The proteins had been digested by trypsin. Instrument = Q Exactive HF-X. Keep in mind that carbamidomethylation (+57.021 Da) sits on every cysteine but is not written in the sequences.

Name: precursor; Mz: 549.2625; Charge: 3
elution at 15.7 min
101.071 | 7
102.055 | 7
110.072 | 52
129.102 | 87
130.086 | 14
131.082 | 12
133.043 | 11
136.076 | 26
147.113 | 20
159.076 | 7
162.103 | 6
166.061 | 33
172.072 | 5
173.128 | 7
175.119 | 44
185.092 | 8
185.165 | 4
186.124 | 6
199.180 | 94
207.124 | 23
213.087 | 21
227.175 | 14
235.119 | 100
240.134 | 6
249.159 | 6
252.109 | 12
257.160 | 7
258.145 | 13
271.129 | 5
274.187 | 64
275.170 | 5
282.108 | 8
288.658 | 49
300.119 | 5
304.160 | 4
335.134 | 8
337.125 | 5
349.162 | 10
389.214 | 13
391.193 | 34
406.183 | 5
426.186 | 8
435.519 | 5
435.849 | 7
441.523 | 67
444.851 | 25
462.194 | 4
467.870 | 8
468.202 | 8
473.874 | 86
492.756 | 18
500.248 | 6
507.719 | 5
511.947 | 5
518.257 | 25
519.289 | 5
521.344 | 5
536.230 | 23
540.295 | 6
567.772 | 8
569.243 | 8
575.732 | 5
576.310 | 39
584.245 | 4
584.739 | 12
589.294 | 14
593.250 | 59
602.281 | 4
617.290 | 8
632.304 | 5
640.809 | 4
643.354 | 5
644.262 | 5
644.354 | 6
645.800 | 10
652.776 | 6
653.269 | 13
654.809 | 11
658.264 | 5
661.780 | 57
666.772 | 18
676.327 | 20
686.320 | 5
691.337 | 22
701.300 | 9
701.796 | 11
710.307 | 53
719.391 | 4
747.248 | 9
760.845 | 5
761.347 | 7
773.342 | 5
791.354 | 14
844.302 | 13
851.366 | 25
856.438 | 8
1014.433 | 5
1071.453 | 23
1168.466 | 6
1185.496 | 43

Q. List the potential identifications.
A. LIPHNGYCDGKSER
Posterior probability: 0.99

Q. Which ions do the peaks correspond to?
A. [(102.055, "immonium E"), (110.072, "immonium H"), (133.043, "immonium C(cam)"), (136.076, "immonium Y"), (172.072, "internal NG"), (175.119, "y1+"), (186.124, "internal GK"), (199.180, "a2+"), (207.124, "internal PH-CO"), (227.175, "b2+"), (235.119, "internal PH"), (252.109, "internal HN"), (288.658, "y5++"), (304.160, "y2+"), (335.134, "internal NGY"), (349.162, "internal PHN"), (391.193, "y3+"), (406.183, "internal PHNG"), (426.186, "y7++"), (441.523, "y11+++"), (473.874, "y12+++"), (507.719, "y8++"), (519.289, "y4+"), (536.230, "y9++"), (569.243, "internal PHNGY"), (576.310, "y5+"), (584.245, "y10-H2O++"), (584.739, "y10-NH3++"), (593.250, "y10++"), (652.776, "y11-H2O++"), (653.269, "y11-NH3++"), (661.780, "y11++"), (691.337, "y6+"), (701.300, "y12-H2O++"), (701.796, "y12-NH3++"), (710.307, "y12++"), (851.366, "y7+"), (1014.433, "y8+"), (1071.453, "y9+"), (1168.466, "y10-NH3+"), (1185.496, "y10+")]